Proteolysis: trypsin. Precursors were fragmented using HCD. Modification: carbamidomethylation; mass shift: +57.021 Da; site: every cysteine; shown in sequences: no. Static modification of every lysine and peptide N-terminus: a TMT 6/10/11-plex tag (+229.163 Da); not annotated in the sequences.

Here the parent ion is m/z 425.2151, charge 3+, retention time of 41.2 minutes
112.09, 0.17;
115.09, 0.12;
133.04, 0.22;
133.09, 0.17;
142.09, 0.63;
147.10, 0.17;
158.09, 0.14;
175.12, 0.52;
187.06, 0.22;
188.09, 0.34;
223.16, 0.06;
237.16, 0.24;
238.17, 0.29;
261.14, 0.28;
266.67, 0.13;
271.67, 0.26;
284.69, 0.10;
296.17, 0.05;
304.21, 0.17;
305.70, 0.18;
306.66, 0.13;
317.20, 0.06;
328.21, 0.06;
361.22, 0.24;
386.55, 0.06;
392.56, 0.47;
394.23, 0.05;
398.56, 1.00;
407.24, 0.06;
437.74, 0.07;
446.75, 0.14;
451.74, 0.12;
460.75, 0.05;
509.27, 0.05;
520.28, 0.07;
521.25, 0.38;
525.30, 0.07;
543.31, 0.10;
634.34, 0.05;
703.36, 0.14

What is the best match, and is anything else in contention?
- SRS[Phospho]LCSVR | 99%

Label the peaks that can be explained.
  112.09 Imm-R-NH3
  133.04 Imm-C(cam)
  158.09 y(1)-NH3
  175.12 y(1)
  237.16 b(2)(2+)
  271.67 b(3)-H3PO4(2+)
  317.20 b(1)
  328.21 b(4)-H3PO4(2+)
  361.22 y(3)
  392.56 prec-H3PO4(3+)
  451.74 b(6)-H3PO4(2+)
  521.25 y(4)
  634.34 y(5)
  703.36 y(6)-H3PO4

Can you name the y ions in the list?
y1, y3, y4 and y5.

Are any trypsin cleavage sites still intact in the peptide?
1 altogether: after R2.

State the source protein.
Isoform 2 of PH and SEC7 domain-containing protein 1 (Psd, Q5DTT2-2), residues 16 to 23.